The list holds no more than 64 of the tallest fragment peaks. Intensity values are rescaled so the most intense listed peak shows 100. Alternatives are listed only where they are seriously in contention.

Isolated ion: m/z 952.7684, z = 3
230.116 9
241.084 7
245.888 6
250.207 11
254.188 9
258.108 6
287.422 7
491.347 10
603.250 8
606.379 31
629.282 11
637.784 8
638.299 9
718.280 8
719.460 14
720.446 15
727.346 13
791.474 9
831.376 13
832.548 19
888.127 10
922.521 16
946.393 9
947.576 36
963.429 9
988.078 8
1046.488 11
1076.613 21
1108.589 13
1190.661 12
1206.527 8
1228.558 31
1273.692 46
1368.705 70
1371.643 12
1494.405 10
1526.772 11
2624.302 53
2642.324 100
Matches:
- QEDK(+4)DDLDVT(ph)ELT(ph)NEDLLDQLVK(+4) (99%)
Modifications: a SILAC label on K4, phosphorylation on T10, phosphorylation on T13 and a SILAC label on K23
Formula: C113H180[2H]8N28O53P2
Intensity explained: 39%
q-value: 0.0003
From protein: Lamina-associated polypeptide 2, isoform alpha (TMPO, P42166)
Residues: 104-126
Measured neutral mass: 2855.283 Da
Residues the ladder does not order: Q1-E2, D3-D8, V9-T13, Q20-L21, V22-K23
Annotation:
230.116 9 a2
241.084 7 b2-NH3
245.888 6 ?
250.207 11 y2
254.188 9 ?
258.108 6 b2
287.422 7 ?
491.347 10 y4
603.250 8 b5-NH3
606.379 31 y5
629.282 11 ?
637.784 8 b11-H3PO4^2+
638.299 9 ?
718.280 8 b6-NH3
719.460 14 y6
720.446 15 ?
727.346 13 ?
791.474 9 ?
831.376 13 b7-NH3
832.548 19 y7
888.127 10 ?
922.521 16 ?
946.393 9 b8-NH3
947.576 36 y8
963.429 9 b8
988.078 8 ?
1046.488 11 ?
1076.613 21 y9
1108.589 13 ?
1190.661 12 y10
1206.527 8 ?
1228.558 31 ?
1273.692 46 y11-H3PO4
1368.705 70 ?
1371.643 12 ?
1494.405 10 ?
1526.772 11 ?
2624.302 53 ?
2642.324 100 ?

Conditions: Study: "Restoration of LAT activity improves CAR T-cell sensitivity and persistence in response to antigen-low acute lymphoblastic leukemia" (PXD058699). The analysed material came from Homo sapiens. Digestion was done with trypsin. Note that the instrument was Q Exactive HF-X. Peaks come from MaxQuant's processed lists, in which most multiply charged fragments are given as 1+.